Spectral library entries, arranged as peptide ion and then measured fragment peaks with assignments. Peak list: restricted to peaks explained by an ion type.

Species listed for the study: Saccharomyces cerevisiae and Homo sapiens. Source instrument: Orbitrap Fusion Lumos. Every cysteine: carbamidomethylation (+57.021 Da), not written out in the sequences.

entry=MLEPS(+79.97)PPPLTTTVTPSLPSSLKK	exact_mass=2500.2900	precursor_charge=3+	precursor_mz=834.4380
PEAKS
mz 167.0815 int 1037 id internal PS-18
mz 185.0923 int 535 id internal PS
mz 217.1370 int 3506 id a2
mz 245.1319 int 2859 id b2
mz 265.0583 int 780 id internal PS(+79.97)
mz 374.1750 int 2398 id b3
mz 478.7932 int 2047 id y9^2
mz 529.3167 int 731 id y10^2
mz 659.4092 int 3137 id y6
mz 710.0494 int 583 id y20^3
mz 772.4930 int 620 id y7
mz 859.5255 int 1028 id y8
mz 884.0180 int 1324 id y17^2
mz 884.5190 int 1705 id y17^2 M+1
mz 932.5443 int 3161 id y18^2
mz 956.5782 int 9999 id y9
mz 1015.5829 int 1434 id y20-98^2
mz 1042.4680 int 452 id b9
mz 1057.6261 int 4895 id y10
mz 1064.5725 int 531 id y20^2
mz 1065.0707 int 807 id y20^2 M+1
mz 1156.6937 int 1588 id y11
mz 1257.7416 int 786 id y12
mz 1358.7905 int 493 id y13
mz 1459.8317 int 414 id y14
mz 1669.9707 int 497 id y16
mz 1767.0259 int 702 id y17
Estimated probability: 99%